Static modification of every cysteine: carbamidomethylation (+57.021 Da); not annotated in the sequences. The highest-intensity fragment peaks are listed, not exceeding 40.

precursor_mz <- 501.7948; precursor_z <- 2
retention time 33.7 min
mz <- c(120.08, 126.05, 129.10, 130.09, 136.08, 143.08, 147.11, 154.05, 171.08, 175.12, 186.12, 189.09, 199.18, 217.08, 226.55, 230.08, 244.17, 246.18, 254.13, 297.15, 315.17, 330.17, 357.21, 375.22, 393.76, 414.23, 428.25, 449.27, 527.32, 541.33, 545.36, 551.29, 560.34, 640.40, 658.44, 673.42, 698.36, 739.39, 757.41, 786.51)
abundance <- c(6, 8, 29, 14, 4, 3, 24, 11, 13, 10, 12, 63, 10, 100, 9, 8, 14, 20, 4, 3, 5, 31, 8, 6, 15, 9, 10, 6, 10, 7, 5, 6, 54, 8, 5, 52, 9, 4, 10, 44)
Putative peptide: SELLGKEVK
Chance of being right: 0.99
Also possible: none
Mods: none | Calculated monoisotopic mass: 1001.5757 Da | Bonds covered: 6 of 8 | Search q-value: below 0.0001 | From protein: Phosphoglycerate kinase (pgk, H9UA74) | Specificity: one end was not made by the enzyme
Labelled peaks:
147.11: y1
246.18: y2
375.22: y3
560.34: y5
673.42: y6
786.51: y7
393.76: y7²⁺
217.08: b2
330.17: b3
757.41: b7
129.10: y1-H2O
130.09: y1-NH3
357.21: y3-H2O
449.27: y8-H2O²⁺
739.39: b7-H2O
189.09: a2
186.12: internal GK
297.15: internal GKE-H2O
315.17: internal GKE
414.23: internal GKEV
428.25: internal LGKE

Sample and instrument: Derived from Fervidobacterium pennivorans DSM 9078. The sample: strain: DSM 9078; genome: CP003260. Digestion protease: trypsin. Instrument for these spectra: Orbitrap Exploris 480.